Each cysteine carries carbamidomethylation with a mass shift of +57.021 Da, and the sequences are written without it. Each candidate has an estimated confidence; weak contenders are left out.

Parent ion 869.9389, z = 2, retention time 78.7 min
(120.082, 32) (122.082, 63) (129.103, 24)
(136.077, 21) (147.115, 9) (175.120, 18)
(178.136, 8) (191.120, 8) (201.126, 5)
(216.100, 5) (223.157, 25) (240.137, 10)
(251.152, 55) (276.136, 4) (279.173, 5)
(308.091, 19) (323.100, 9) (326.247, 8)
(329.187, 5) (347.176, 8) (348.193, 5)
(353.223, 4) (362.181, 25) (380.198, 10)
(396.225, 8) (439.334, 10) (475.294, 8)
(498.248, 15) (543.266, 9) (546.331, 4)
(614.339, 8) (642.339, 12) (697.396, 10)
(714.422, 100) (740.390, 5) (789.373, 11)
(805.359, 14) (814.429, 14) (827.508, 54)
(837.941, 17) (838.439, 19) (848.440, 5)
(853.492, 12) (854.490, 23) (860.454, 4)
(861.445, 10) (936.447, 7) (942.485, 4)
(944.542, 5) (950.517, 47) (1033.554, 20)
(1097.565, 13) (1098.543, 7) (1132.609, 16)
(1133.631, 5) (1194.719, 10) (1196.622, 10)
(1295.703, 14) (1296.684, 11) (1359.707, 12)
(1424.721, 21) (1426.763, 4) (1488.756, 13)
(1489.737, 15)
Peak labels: 251.152: b2; 950.517: y8; 362.181: b3-H2O; 223.157: a2; 136.077: imm(Y); 1033.554: y9-CH4SO; 838.439: p-CH4SO²⁺ iso1; 175.120: y1; 837.941: p-CH4SO²⁺; 498.248: y4; 1488.756: y12; 1097.565: y9; 1359.707: y11; 642.339: b5; 789.373: b6; 380.198: b3; 1196.622: y10; 861.445: p-NH3²⁺; 543.266: b4; 614.339: a5; 740.390: y6
Likeliest peptide: HLEYVM(+15.99)PIIEGHER (confidence 0.90)
Modified residues: oxidation on M6
Elemental formula: C77H119N21O23S
Theoretical neutral mass: 1737.8508 Da
Share of listed intensity explained: 38%
Bond coverage: 8 of 13
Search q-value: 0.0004
Residues whose order the peaks leave open: H1-L2, P7-I8, I9-E10, G11-E13

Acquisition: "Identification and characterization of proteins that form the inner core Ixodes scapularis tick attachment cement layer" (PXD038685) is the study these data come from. Species listed for the study: Ixodes scapularis and Oryctolagus cuniculus. Experimental condition: extract: urea protein extract, trypsin digest. Proteins were proteolysed with trypsin. Run on Q Exactive HF.